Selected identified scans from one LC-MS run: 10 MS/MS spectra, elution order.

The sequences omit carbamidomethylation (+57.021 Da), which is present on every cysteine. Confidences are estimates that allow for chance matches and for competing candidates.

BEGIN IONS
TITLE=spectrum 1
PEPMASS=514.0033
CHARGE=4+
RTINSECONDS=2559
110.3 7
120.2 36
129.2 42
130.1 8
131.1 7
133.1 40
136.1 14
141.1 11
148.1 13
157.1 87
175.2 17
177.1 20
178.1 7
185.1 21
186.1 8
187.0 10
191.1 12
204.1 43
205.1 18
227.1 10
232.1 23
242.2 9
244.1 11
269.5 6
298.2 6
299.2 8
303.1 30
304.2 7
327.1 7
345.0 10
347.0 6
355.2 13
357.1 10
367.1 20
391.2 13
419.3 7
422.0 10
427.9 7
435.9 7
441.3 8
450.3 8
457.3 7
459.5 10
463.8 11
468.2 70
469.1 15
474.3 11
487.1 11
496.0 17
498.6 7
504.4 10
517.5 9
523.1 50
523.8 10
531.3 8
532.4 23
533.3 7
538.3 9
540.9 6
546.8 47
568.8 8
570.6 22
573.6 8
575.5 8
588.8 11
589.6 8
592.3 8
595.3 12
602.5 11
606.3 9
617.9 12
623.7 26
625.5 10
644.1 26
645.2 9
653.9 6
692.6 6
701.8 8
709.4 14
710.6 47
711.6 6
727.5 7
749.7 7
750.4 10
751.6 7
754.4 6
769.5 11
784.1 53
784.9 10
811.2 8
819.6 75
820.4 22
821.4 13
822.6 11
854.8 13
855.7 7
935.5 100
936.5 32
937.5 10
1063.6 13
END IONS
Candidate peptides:
#1 ALCAAFDQLKPENGPHER [confident, 99%]
Error: -0.3 ppm
Observed mass: 2051.984 Da
Order taken from the database: A1-L2, D7-Q8, P11-E12, H16-E17
Peak identities: y1 = 175.2 | y3 = 441.3 | y4 = 538.3 | y5 = 595.3 | y5^2 = 298.2 | y6 = 709.4 | y8 = 935.5 | y9 = 1063.6 | y9^2 = 532.4 | y10^2 = 588.8 | y12^2 = 710.6 | y13^2 = 784.1 | y13^3 = 523.1 | y14^2 = 819.6 | y14^3 = 546.8 | y15^2 = 854.8 | b2 = 185.1 | b3 = 345.0 | b9^2 = 496.0 | b3-18 = 327.1 | a2 or y1-18 = 157.1 | y8^2 or y12-18^3 = 468.2 | immonium F = 120.2 | y8 M+1 = 936.5

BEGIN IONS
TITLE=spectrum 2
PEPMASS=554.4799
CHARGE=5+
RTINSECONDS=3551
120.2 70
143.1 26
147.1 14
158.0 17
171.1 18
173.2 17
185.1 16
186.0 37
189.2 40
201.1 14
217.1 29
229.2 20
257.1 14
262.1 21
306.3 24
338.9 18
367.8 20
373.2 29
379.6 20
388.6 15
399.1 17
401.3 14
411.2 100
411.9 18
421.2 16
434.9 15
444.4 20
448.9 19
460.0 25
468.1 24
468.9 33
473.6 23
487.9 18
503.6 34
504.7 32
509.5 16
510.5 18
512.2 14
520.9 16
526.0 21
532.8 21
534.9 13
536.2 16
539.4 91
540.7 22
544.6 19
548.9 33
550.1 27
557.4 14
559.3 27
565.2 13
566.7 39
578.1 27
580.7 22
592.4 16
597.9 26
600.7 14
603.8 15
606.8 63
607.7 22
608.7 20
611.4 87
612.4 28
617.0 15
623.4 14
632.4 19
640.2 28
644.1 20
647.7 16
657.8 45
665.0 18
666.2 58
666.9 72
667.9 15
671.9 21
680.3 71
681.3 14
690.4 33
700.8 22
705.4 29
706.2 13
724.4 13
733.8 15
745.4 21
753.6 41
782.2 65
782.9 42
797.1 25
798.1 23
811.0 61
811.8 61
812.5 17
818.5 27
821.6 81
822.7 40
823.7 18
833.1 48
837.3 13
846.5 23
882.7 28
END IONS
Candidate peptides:
#1 VTCADRDLHSGFFGGAAANPIHVLSR [confident, 99%]
Error: +0.7 ppm
Observed mass: 2767.363 Da
Order taken from the database: V1-T2, C3-D7, L8-G11, F13-G14, A17-N19, H22-L24, S25-R26
Peak identities: y2 = 262.1 | y5 = 611.4 | y6 = 724.4 | y7 = 821.6 | y10^2 = 539.4 | y14^2 = 705.4 | b2 = 201.1 | b7 = 818.5 | b11^2 = 606.8 | b12^2 = 680.3 | b14^2 = 782.2 | b15^2 = 811.0 | b16^2 = 846.5 | a2 = 173.2 | immonium F = 120.2 | y5 M+1 = 612.4 | y7 M+1 = 822.7

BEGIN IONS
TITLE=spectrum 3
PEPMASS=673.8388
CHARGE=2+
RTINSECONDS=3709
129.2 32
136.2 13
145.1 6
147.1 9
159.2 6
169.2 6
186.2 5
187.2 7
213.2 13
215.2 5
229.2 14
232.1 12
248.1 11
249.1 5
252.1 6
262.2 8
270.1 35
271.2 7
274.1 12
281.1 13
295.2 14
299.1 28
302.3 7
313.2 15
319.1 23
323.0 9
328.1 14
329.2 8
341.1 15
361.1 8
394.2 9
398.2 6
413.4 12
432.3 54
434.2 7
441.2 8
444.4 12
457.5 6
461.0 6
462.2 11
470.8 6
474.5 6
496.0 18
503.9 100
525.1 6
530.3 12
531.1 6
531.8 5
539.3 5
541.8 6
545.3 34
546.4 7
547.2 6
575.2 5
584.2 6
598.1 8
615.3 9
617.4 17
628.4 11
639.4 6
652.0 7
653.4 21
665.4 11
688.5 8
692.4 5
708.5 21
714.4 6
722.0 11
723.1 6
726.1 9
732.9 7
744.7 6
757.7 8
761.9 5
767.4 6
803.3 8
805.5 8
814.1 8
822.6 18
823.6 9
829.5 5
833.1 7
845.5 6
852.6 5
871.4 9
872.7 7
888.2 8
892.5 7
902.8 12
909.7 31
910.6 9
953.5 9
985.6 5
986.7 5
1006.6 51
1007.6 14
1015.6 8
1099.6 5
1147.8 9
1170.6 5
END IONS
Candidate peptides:
#1 (pyro)-QGTAPSNYIISGR [confident, 99%]
Error: +0.3 ppm
Observed mass: 1345.663 Da
Order taken from the database: Q1-G2, G12-R13
Peak identities: y2 = 232.1 | y3 = 319.1 | y4 = 432.3 | y5 = 545.3 | y6 = 708.5 | y7 = 822.6 | y8 = 909.7 | y9 = 1006.6 | y9^2 = 503.9 | b2 = 169.2 | b3 = 270.1 | b4 = 341.1 | b7 = 639.4 | y2-17 = 215.2 | y7-17 = 805.5 | y8-17 = 892.5 | b3-18 = 252.1 | a4 = 313.2 | immonium Y = 136.2 | y5 M+1 = 546.4 | y7 M+1 = 823.6 | y8 M+1 = 910.6 | y9 M+1 = 1007.6

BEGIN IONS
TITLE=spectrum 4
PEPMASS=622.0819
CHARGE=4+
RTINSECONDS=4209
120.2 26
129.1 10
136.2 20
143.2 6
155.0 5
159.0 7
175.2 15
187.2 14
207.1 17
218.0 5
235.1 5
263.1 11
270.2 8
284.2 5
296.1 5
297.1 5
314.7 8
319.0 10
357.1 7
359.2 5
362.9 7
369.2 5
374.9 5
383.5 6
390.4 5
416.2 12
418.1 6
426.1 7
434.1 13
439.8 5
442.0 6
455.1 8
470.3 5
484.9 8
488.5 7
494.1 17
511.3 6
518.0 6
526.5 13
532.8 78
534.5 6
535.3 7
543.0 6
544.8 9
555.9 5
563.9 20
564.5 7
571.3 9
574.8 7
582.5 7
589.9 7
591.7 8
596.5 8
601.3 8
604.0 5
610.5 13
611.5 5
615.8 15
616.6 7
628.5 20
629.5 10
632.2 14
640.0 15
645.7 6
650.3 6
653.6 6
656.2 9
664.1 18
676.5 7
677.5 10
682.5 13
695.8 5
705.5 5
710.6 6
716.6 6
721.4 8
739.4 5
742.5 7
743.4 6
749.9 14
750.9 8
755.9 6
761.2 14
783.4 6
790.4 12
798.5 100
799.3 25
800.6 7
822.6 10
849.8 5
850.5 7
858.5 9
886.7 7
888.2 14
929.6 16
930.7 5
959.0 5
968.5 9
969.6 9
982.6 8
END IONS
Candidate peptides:
#1 LGVATSVFDPGDSLGGLRDPDLKR [confident, 99%]
Error: +0.5 ppm
Observed mass: 2484.298 Da
Order taken from the database: L1-V3, A4-D9, G11-D12, S13-L14, G15-K23
Peak identities: y1 = 175.2 | y10^2 = 563.9 | y12^2 = 664.1 | y14^2 = 749.9 | y15^2 = 798.5 | y15^3 = 532.8 | b3 = 270.2 | y16^3 or b12-18^2 = 571.3 | b7-18 or y5-18 = 610.5 | y5 or b7 = 628.5 | y17^2 or b19^2 = 929.6 | immonium F = 120.2

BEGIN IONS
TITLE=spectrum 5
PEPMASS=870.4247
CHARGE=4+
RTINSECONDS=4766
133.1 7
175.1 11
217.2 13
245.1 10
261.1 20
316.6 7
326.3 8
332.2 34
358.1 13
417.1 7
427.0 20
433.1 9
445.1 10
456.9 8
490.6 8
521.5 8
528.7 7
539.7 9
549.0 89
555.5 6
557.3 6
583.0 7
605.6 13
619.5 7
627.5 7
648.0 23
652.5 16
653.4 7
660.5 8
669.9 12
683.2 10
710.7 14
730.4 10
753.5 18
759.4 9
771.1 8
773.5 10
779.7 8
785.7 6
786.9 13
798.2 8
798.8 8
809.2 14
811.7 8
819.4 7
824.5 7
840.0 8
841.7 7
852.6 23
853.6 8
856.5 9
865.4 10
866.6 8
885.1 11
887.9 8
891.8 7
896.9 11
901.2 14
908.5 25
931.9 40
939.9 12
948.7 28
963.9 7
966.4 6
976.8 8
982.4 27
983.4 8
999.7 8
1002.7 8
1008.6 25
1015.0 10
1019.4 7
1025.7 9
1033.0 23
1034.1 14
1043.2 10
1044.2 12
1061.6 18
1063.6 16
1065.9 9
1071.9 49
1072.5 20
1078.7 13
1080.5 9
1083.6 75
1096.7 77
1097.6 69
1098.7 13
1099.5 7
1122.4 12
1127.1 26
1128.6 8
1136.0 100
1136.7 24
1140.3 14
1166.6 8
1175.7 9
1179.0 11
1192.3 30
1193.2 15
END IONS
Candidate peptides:
#1 DANGVVVHNEDREIMTDMDQLPFVTSVYKR [confident, 99%]
Error: +1.2 ppm
Observed mass: 3477.670 Da
Order taken from the database: D1-G4, V6-H8, N9-D17, M18-D19, S26-K29
Peak identities: y1 = 175.1 | y5 = 652.5 | y6 = 753.5 | y7 = 852.6 | y7^2 = 427.0 | y8 = 999.7 | y9 = 1096.7 | y9^2 = 549.0 | y10^2 = 605.6 | y22^3 = 896.9 | y25^3 = 1008.6 | b4 = 358.1 | b17^2 = 948.7 | b19^2 = 1071.9 | b21^2 = 1192.3 | y5 M+1 = 653.4 | y7 M+1 = 853.6

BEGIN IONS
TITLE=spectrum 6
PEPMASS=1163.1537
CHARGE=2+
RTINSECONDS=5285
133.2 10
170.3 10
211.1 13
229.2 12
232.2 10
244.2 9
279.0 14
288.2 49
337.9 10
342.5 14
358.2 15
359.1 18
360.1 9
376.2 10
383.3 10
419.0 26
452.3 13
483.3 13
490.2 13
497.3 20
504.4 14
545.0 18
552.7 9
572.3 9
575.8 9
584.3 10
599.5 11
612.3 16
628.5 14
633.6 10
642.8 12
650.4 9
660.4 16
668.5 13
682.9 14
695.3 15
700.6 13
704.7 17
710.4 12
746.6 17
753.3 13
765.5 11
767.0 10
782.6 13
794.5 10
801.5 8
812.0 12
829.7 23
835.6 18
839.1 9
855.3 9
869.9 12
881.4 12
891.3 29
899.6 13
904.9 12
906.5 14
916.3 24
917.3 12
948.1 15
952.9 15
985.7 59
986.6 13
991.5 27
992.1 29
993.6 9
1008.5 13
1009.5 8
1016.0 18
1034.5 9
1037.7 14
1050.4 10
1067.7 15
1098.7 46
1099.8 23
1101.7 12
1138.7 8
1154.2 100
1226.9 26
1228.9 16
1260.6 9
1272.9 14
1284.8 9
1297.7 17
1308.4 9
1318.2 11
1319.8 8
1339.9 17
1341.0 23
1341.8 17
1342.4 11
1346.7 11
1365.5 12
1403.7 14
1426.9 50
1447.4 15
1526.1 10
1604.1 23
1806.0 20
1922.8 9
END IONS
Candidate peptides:
#1 EVDGGLQTVSLKLPAIVTTDLR [confident, 98%]
Error: -1.0 ppm
Observed mass: 2324.293 Da
Order taken from the database: E1-V2, D3-T8, P14-I16, V17-T18, T19-D20, L21-R22
Peak identities: y2 = 288.2 | y4 = 504.4 | y6 = 704.7 | y9 = 985.7 | y10 = 1098.7 | y11 = 1226.9 | y12 = 1339.9 | y13 = 1426.9 | y14 = 1526.1 | b2 = 229.2 | b9 = 899.6 | b13 = 1341.0 | b2-18 = 211.1 | b4-18 = 383.3 | b8-18 = 782.6 | b16-18 = 1604.1 | prec-18^2 = 1154.2 | b13 M+1 = 1341.8

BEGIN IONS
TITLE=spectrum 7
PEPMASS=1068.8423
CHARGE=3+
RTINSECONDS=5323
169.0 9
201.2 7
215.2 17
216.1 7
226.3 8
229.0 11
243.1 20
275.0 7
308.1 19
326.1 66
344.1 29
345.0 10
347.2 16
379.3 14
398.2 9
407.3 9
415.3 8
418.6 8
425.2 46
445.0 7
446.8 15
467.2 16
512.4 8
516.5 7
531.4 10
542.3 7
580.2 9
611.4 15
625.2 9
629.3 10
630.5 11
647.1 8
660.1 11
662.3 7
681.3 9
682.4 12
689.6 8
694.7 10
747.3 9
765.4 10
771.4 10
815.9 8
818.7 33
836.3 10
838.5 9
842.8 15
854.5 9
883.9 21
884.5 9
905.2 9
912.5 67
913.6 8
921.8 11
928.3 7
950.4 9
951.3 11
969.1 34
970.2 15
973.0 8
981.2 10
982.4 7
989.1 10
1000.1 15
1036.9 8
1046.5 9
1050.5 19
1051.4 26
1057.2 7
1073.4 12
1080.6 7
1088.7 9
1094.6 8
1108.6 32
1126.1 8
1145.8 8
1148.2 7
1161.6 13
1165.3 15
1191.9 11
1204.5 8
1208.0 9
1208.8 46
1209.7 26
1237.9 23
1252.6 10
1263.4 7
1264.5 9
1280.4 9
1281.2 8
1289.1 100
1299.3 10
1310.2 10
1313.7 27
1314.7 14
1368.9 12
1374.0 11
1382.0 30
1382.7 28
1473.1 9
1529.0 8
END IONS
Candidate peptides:
#1 EITVWCSNDYLGMGQHPEVVAALTDTAAR [confident, 99%]
Error: +1.1 ppm
Observed mass: 3203.505 Da
Order taken from the database: E1-I2, N8-Y10, G14-H16, P17-A22, L23-R29
Peak identities: y7 = 747.3 | y13 = 1313.7 | y16^2 = 818.7 | y17^2 = 883.9 | y18^2 = 912.5 | y19^2 = 969.1 | y22^2 = 1165.3 | y23^2 = 1208.8 | y25^2 = 1382.0 | b2 = 243.1 | b3 = 344.1 | b5 = 629.3 | b3-18 = 326.1 | b4-18 = 425.2 | b5-18 = 611.4 | a2 = 215.2 | a4 = 415.3 | y20^2 or b18-18^2 = 1050.5 | y13 M+1 = 1314.7

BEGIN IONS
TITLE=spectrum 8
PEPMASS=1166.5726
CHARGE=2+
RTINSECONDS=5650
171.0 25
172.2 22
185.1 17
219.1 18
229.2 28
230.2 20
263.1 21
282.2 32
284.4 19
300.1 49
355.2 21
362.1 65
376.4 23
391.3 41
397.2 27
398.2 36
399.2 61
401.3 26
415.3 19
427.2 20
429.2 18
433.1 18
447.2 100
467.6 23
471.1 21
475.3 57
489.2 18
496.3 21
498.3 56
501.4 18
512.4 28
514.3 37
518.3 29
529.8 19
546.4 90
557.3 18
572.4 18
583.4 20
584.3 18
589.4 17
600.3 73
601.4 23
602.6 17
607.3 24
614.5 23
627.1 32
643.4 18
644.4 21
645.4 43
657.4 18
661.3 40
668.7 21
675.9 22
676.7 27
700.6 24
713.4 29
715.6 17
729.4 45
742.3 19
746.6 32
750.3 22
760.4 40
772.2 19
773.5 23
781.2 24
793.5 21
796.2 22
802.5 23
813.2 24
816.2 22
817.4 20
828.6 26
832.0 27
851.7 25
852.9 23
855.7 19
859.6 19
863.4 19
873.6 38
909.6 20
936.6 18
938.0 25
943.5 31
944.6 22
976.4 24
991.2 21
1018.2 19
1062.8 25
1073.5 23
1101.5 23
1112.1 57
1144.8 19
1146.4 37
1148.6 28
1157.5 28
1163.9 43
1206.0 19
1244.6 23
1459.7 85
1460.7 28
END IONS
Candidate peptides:
#1 VFDLAVDLPTGDICSGPALDEK [confident, 98%]
Error: +0.1 ppm
Observed mass: 2331.131 Da
Order taken from the database: V1-D3, P9-I13, C14-S15, G16-L19, D20-K22
Peak identities: y3 = 391.3 | y7 = 729.4 | y9 = 976.4 | y14 = 1459.7 | b3 = 362.1 | b4 = 475.3 | b5 = 546.4 | b6 = 645.4 | b7 = 760.4 | b8 = 873.6 | y5-18 = 557.3 | y12-17 = 1244.6 | b2-18 = 229.2 | a2 = 219.1 | a5 = 518.3 | prec-18^2 = 1157.5 | y14 M+1 = 1460.7

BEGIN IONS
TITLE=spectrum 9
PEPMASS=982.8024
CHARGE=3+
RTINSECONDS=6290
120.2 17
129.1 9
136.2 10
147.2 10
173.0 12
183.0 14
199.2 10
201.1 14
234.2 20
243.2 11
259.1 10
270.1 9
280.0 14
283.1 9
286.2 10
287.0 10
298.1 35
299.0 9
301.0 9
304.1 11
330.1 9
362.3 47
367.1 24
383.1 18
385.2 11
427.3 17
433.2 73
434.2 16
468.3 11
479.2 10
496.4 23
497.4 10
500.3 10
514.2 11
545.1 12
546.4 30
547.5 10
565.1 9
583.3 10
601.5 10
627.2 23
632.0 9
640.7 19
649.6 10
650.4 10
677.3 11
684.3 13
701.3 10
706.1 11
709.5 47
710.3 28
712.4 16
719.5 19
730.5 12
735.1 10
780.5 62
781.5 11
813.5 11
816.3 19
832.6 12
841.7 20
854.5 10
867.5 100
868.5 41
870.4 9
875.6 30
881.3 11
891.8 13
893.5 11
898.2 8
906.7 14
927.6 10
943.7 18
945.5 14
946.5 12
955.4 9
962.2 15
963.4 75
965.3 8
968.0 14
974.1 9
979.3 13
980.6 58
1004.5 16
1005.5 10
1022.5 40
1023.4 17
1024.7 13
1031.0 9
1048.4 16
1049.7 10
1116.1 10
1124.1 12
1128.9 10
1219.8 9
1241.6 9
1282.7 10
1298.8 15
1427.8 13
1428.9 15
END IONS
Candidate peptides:
#1 ESSPLSEYEPAESLEGNFLSAYIAGASK [confident, 99%]
Error: +1.2 ppm
Observed mass: 2945.385 Da
Order taken from the database: E1-S3, P4-L5, S6-Y8, P10-L14, N17-F18, G25-A26
Peak identities: y1 = 147.2 | y2 = 234.2 | y4 = 362.3 | y5 = 433.2 | y6 = 546.4 | y7 = 709.5 | y8 = 780.5 | y9 = 867.5 | y10 = 980.6 | y12 = 1241.6 | y13 = 1298.8 | y14 = 1427.8 | y19^2 = 963.4 | b3 = 304.1 | b5 = 514.2 | b8 = 893.5 | b9 = 1022.5 | y1-18 = 129.1 | b3-18 = 286.2 | b6-18 = 583.3 | b7-18 = 712.4 | b9-18 = 1004.5 | immonium F = 120.2 | immonium Y = 136.2 | y5 M+1 = 434.2 | y6 M+1 = 547.5 | y7 M+1 = 710.3 | y8 M+1 = 781.5 | y9 M+1 = 868.5 | b9-18 M+1 = 1005.5 | b9 M+1 = 1023.4

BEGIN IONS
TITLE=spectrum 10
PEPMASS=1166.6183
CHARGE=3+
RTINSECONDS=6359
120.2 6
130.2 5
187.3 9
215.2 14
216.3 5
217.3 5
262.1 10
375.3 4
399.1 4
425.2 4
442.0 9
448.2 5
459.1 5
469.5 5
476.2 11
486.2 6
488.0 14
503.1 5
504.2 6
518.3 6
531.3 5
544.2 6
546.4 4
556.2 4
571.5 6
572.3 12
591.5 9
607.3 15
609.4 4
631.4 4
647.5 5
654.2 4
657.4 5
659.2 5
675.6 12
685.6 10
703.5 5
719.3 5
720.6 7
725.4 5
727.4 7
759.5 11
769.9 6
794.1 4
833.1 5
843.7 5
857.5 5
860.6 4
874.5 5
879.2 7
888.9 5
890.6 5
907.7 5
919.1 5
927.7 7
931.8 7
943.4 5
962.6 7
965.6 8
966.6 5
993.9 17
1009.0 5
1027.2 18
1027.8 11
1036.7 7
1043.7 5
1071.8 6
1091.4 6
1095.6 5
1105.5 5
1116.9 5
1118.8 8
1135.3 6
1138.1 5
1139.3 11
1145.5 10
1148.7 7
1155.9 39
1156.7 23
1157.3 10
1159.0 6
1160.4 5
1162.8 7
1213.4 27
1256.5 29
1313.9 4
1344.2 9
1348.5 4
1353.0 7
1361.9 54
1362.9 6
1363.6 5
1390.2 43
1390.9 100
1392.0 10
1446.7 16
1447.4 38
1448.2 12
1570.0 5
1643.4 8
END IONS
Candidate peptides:
#1 TIFNMLGPLSNPAGVTAQVFGVSRPAWAEPLTR [probable, 90%]
Error: +1.2 ppm
Observed mass: 3496.833 Da
Order taken from the database: T1-I2, F3-N4, G7-P8, S10-N11, P12-A13, G14-V15, T16-A26, W27-E29, P30-R33
Peak identities: y4 = 486.2 | y18^2 = 993.9 | y20^2 = 1071.8 | y22^2 = 1155.9 | y24^2 = 1256.5 | y27^2 = 1390.2 | y28^2 = 1446.7 | b2 = 215.2 | b4 = 476.2 | b5 = 607.3 | b8 = 874.5 | b26^2 = 1313.9 | b7-18 = 759.5 | b8-17 = 857.5 | a2 = 187.3 | immonium F = 120.2

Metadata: The sample is from Methylorubrum extorquens PA1. Recorded for this sample: strain: PA1; material: bacterial cells. Cleaved with trypsin. Note that the data were acquired on Orbitrap Fusion with HCD fragmentation. Expect fragment mass errors of up to 0.5 m/z.